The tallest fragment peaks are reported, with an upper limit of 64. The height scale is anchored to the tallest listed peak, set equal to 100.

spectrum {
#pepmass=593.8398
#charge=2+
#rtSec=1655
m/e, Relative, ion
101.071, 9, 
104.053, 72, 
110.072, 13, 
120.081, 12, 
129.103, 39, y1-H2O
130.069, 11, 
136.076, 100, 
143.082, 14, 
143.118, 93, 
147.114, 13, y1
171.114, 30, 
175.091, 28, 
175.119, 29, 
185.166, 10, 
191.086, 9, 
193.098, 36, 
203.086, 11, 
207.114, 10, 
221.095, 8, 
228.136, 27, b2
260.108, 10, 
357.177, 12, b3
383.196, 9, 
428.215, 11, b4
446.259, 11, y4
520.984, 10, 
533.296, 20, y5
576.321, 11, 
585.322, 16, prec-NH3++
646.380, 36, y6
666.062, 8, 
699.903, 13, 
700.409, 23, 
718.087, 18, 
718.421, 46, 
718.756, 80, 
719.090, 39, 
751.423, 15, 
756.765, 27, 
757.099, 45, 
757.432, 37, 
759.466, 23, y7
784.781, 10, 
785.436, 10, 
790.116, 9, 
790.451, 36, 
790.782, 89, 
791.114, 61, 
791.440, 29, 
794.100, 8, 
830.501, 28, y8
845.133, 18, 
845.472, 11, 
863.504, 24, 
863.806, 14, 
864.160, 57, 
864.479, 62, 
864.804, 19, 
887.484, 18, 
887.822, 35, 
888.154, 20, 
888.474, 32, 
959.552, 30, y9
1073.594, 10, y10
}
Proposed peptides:
- LNEAILSGELK: 0.90
Modified residues: none
Molecular formula: C52H91N13O18
Share of listed intensity explained: 16%
Precursor neutral mass: 1185.665 Da

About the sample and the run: The origin of the sample is Desulfofundulus sp. TPOSR. The sample: strain: TPOSR (DSM 110707); genome: GCF_011393055.1; material: cells; treatment: lactate (20 mM) as electron donor; time: mid-exponential phase. The enzyme used for digestion was trypsin. MS/MS on Orbitrap Exploris 480, fragmentation by HCD.